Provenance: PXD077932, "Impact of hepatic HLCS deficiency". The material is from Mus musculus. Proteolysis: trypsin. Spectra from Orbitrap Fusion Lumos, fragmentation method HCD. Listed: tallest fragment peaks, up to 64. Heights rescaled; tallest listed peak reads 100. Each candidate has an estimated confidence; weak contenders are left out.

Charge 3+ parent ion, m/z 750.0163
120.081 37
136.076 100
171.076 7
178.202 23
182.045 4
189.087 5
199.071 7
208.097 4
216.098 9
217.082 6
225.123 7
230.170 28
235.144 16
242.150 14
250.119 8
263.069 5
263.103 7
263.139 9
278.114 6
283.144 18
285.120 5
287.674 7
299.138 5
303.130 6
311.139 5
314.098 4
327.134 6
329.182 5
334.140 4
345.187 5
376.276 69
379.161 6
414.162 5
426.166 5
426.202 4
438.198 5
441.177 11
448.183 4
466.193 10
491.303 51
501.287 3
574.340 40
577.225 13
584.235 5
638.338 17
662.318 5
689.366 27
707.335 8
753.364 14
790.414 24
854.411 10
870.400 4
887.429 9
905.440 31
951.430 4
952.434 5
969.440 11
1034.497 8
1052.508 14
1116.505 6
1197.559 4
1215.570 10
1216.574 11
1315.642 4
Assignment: LQSTNYYVYFDTDM(+15.99)DK(+229.16)
Conf.: near certain
Close rivals: nothing close
Modified residues: oxidation on M14 and a TMT 6/10/11-plex tag on K16
Elemental formula: C98[13C]4H147N20[15N]O34S
Monoisotopic mass: 2247.0245 Da
Error: +1.2 ppm
Explained intensity: 86%
Bond coverage: 11 of 15
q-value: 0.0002
Order not fixed by the main ion series: L1-Q2, T4-Y6, V8-Y9
Assignments: 136.076 imm(Y); 376.276 y1; 491.303 y2; 574.340 y3-CH4SO; 120.081 imm(F); 905.440 y6-CH4SO; 230.170 cleaved tag; 689.366 y4-CH4SO; 790.414 y5-CH4SO; 283.144 int. YF-CO; 638.338 y3; 235.144 int. YV-CO; 753.364 y4; 1052.508 y7-CH4SO; 242.150 b2; 441.177 int. NYY; 969.440 y6; 1216.574 y8-CH4SO 13C; 466.193 int. STNY; 854.411 y5; 1215.570 y8-CH4SO; 263.139 int. YV; 216.098 int. QS; 250.119 int. NY-CO; 707.335 b6; 199.071 int. DT-H2O; 263.103 int. FD; 225.123 b2-NH3; 171.076 int. ST-H2O; 1116.505 y7; 327.134 int. YY; 379.161 int. TNY; 278.114 int. NY; 303.130 int. STN; 217.082 int. DT; 952.434 b8-NH3; 299.138 int. YY-CO; 311.139 int. YF; 329.182 b3; 426.166 int. YFD; 263.069 int. DM(+15.99); 189.087 int. ST; 285.120 int. STN-H2O; 426.202 int. YYV; 951.430 y6-H2O; 870.400 b7